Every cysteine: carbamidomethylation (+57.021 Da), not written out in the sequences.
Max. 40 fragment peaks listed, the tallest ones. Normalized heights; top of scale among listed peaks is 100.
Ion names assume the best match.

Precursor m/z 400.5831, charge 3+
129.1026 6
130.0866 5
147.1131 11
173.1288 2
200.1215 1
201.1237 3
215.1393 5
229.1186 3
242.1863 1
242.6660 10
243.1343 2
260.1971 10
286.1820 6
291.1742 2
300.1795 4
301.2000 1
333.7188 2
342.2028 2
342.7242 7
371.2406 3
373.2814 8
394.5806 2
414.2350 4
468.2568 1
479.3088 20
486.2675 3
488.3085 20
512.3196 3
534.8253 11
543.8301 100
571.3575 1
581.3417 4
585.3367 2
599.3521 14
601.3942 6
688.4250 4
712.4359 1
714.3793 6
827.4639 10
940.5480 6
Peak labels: 129.1026 y1-H2O; 130.0866 y1-NH3; 147.1131 y1; 173.1288 internal-IS-CO; 200.1215 b3 2+; 201.1237 internal-IS; 215.1393 a2; 229.1186 internal-LD; 242.1863 y2-H2O; 243.1343 b2; 260.1971 y2; 291.1742 b5-H2O 2+; 300.1795 b5 2+; 301.2000 y5 2+; 342.2028 internal-LDI; 371.2406 a3; 373.2814 y3; 394.5806 precursor-H2O 3+; 414.2350 b7 2+; 479.3088 y8 2+; 486.2675 internal-ERIS; 488.3085 y4; 512.3196 b4; 534.8253 y9-H2O 2+; 543.8301 y9 2+; 571.3575 a5; 581.3417 b5-H2O; 599.3521 b5; 601.3942 y5; 688.4250 y6; 712.4359 b6; 827.4639 b7; 940.5480 b8
Match: LERISLDILK
Match probability: 0.99
Modified residues: none | Elemental formula: C54H98N14O16 | Bonds covered: 9 of 9 | Observed mass: 1198.727 Da | Residues whose order the peaks leave open: none

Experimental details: Experimental condition: run type: standard. Fragmentation by HCD. The peptides are synthetic standards.